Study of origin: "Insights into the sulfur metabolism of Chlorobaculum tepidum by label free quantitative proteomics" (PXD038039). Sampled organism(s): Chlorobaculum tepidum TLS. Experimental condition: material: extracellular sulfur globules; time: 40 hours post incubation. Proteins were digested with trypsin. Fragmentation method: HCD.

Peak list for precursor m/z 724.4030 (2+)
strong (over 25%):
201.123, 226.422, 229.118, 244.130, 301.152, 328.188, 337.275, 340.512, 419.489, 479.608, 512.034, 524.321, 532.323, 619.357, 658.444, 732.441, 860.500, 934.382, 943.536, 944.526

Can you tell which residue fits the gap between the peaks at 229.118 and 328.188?
Observed 99.070, residue mass 99.068, matched to valine (V).

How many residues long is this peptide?
Residue count: 12.

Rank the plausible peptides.
IDVLM(ox)QLSPIFR (confidence 99%)

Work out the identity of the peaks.
860.500	y7
943.536	y8-CH4SO
328.188	b3
619.357	y5
532.323	y4
229.118	b2
732.441	y6
201.123	a2

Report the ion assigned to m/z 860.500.
mz=860.500; ion=y7; description=the last 7 residues (QLSPIFR), charge 1+

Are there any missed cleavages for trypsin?
Zero missed sites.

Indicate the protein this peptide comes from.
magnesium chelatase (bchH-3, H2VFJ9), residues 971 to 982.

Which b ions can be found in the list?
b2 and b3.